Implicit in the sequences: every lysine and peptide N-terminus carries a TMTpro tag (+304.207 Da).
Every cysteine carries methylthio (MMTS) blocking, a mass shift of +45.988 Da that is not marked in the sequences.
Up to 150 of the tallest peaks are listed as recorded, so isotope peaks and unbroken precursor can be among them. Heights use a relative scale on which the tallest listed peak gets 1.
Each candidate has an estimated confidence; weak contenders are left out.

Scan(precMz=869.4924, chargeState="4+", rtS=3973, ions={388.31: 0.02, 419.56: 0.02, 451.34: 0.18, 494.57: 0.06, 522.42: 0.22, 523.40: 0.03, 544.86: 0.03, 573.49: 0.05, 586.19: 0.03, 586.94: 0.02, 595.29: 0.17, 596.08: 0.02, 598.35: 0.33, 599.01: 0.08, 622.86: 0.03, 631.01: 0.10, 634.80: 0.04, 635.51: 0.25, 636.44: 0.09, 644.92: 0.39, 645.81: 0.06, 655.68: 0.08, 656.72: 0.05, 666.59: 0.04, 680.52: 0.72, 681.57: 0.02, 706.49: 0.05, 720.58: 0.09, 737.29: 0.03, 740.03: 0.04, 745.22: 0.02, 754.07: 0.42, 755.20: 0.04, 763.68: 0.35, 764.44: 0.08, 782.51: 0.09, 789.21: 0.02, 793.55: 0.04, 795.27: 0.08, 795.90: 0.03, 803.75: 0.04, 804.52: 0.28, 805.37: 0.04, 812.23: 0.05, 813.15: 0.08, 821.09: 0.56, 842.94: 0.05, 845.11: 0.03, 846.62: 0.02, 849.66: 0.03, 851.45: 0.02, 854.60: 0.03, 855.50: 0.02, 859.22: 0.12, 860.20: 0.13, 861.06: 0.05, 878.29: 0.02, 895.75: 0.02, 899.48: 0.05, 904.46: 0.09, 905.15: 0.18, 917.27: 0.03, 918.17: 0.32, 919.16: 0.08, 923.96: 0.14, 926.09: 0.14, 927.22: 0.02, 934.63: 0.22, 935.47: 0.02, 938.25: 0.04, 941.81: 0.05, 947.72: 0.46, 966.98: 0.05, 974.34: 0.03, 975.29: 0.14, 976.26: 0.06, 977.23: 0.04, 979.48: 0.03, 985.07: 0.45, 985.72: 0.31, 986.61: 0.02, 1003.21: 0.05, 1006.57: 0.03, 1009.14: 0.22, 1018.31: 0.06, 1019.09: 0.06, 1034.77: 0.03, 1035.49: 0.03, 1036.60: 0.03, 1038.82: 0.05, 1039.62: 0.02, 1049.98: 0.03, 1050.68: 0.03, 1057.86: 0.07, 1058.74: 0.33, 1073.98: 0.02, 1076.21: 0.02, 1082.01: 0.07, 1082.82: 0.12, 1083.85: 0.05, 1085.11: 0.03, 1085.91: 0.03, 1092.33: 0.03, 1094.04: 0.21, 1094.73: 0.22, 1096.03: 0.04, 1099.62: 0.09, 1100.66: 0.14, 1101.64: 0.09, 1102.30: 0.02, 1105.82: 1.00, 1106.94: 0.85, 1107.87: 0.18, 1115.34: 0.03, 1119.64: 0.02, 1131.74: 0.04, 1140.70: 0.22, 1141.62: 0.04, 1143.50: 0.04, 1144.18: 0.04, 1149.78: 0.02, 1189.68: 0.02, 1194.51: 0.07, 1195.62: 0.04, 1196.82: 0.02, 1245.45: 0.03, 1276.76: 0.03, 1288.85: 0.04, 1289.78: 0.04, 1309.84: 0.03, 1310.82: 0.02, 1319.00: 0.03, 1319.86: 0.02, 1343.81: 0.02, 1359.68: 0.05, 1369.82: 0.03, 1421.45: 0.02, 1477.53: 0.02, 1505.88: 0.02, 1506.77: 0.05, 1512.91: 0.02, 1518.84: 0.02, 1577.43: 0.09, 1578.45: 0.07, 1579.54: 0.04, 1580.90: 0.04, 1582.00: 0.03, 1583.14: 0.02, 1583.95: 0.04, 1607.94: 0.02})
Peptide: KTCTTVAFTQVNSEDKGALAK, probability 0.99
Modified residues: only the fixed ones
Molecular formula: C127[13C]28H260N30[15N]8O45S2
Explained intensity: 49%
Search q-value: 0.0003
Protein's organism: Homo sapiens
Observed mass: 3473.940 Da
Order taken from the database: K1-T5, Q10-V11, E14-D15
Assigned peaks: y1 at 451.34; y2 at 522.42; y2 M+1 at 523.40; b5²⁺ at 595.29; y6²⁺ at 598.35; y3 at 635.51; y3 M+1 at 636.44; b6²⁺ at 644.92; b7²⁺ at 680.52; y4 at 706.49; y8²⁺ at 720.58; b8²⁺ at 754.07; y5 at 763.68; b9²⁺ at 804.52; y10²⁺ at 821.09; b16³⁺ at 905.15; b11²⁺ at 918.17; b17³⁺ at 923.96; y12²⁺ at 934.63; b18³⁺ at 947.72; b12²⁺ at 975.29; y13²⁺ at 985.07; b20³⁺ at 1009.14; y14²⁺ at 1058.74; y15²⁺ at 1094.04; b15²⁺ at 1140.70; b5 at 1189.68; b6 at 1288.85; b7 at 1359.68; b8 at 1506.77; b9 at 1607.94

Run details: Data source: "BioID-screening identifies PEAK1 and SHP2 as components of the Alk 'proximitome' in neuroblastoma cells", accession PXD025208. The material is from Homo sapiens. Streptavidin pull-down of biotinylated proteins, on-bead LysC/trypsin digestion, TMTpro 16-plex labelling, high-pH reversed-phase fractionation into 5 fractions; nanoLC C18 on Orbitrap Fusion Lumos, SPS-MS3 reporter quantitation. Recorded for this sample: strain: neuroblastoma cell line expressing inducible ALK-BirA*; material: cells; extract: streptavidin pull-down of biotinylated proteins. The proteins were cleaved with trypsin. Measured on Orbitrap Fusion Lumos (CID). Fragment m/z values are accurate only to about 0.5.